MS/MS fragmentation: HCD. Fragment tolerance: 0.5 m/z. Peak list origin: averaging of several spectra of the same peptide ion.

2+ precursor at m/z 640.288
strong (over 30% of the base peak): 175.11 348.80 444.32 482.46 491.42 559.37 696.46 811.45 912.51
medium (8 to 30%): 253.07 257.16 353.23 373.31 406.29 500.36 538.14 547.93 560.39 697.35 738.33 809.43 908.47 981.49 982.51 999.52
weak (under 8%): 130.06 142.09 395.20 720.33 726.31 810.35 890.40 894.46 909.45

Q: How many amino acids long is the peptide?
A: 11 residues.

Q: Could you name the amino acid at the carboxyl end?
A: Arginine (R)

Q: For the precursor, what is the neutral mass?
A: It comes to 1278.561 Da, via (m/z − 1.00728) × 2.

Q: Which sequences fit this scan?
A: S(ph)LSTDHDAVVR
Estimated probability: 95%

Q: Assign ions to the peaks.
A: 175.11 y1 +R | 373.31 y3 +VV | 444.32 y4 +A | 559.37 y5 +D | 696.46 y6 +H | 348.80 y6(2+) | 811.45 y7 +D | 406.29 y7(2+) | 912.51 y8 +T | 999.52 y9 +S | 500.36 y9(2+) | 257.16 y2-NH3 | 894.46 y8-H2O | 981.49 y9-H2O | 491.42 y9-H2O(2+) | 547.93 y10-H2O(2+) | 738.33 b7-H3PO4 | 809.43 b8-H3PO4 | 890.40 b8-NH3 | 908.47 b9-H3PO4 | 253.07 a2 | 560.39 y5 M+1 | 697.35 y6 M+1 | 810.35 b8-H3PO4 M+1 | 909.45 b9-H3PO4 M+1

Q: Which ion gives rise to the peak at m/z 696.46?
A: Assignment for m/z 696.46: y6, i.e. the last 6 residues (HDAVVR), charge 1+.

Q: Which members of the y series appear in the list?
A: y1, y3, y4, y5, y6, y7, y8 and y9.